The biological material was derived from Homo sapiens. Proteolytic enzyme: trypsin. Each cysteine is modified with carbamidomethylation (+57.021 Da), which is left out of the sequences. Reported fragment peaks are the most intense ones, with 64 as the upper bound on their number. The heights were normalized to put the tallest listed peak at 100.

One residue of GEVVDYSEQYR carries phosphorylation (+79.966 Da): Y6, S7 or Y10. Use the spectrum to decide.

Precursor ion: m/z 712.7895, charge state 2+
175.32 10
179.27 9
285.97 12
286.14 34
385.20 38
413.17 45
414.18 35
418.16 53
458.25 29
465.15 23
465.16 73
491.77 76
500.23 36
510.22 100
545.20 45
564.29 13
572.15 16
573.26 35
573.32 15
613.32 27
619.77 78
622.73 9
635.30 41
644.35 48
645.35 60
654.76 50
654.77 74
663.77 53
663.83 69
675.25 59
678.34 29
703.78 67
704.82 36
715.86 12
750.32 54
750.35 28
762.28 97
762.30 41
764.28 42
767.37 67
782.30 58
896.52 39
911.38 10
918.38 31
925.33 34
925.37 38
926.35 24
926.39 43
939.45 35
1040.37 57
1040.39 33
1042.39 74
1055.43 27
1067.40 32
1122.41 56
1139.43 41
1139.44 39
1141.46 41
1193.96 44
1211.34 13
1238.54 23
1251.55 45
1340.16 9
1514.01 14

The site is Y10, and the peptide is written GEVVDYSEQY[+79.9663]R. y4 at 675.25 and b7 at 750.32 will fit Y10 but will not fit S7. The modification must be on Y10, not on Y6, to fit y4 at 675.25, b7 at 750.32 and y5 at 762.28.

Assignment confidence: firm, 99%
Annotated peaks:
b3: 286.14
b4: 385.20
b5: 500.23
y4: 675.25
parent-H2O(2+): 703.78
b7: 750.32
y5: 762.28
y7: 1040.37
y8-NH3: 1122.41
y8: 1139.44